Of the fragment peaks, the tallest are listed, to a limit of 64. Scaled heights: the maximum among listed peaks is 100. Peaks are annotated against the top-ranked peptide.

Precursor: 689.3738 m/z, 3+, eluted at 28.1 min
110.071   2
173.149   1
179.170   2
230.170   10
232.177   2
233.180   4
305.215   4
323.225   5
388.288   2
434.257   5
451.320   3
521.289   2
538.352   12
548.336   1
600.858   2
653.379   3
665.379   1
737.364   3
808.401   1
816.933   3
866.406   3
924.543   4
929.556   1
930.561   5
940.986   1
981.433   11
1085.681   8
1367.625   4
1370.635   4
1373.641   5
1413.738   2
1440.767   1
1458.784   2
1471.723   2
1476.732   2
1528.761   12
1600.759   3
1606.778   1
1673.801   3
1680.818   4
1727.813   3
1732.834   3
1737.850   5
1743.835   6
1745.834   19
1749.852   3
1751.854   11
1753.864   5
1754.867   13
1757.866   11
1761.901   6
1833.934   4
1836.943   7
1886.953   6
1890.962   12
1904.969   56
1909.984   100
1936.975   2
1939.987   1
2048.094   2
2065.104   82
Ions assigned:
| m/z | ion |
|---|---|
| 451.320 | y1 +K(tmtpro) |
| 538.352 | y2 +S |
| 653.379 | y3 +D |
| 1085.681 | y4 +K(tmtpro) |
| 600.858 | y5++ +D |
| 665.379 | y6++ +E |
| 1458.784 | y7 +E |
| 816.933 | y9++ +SS |
| 434.257 | b1 +(tmtpro)-E |
| 521.289 | b2 +S |
| 737.364 | b4 +SE |
| 866.406 | b5 +E |
| 981.433 | b6 +D |
| 1413.738 | b7 +K(tmtpro) |
| 1528.761 | b8 +D |
| 808.401 | b9++ +S |
| 305.215 | cleaved tag |
Hits:
- (tmtpro)-ESSEEDK(tmtpro)DSK(tmtpro), very likely
Modified residues: a TMTpro tag on the N-terminus, a TMTpro tag on K7 and a TMTpro tag on K10 | Mass error: -0.1 ppm | Matched intensity: 15% | Backbone bonds with an ion: 9 of 9 | Source protein: Rab-like protein 6 (Rabl6, A6JT87) | Observed mass: 2065.100 Da

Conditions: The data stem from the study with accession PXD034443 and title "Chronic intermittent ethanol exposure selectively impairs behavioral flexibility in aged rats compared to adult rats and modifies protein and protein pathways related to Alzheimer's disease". The sample is from Rattus norvegicus. Sample conditions: material: hippocampus; time: young adult (8 weeks old at start); tmt mix: ethanol gavage and water gavage rats; fraction: 14. Proteins were cut into peptides with trypsin. Acquisition was done on Q Exactive HF.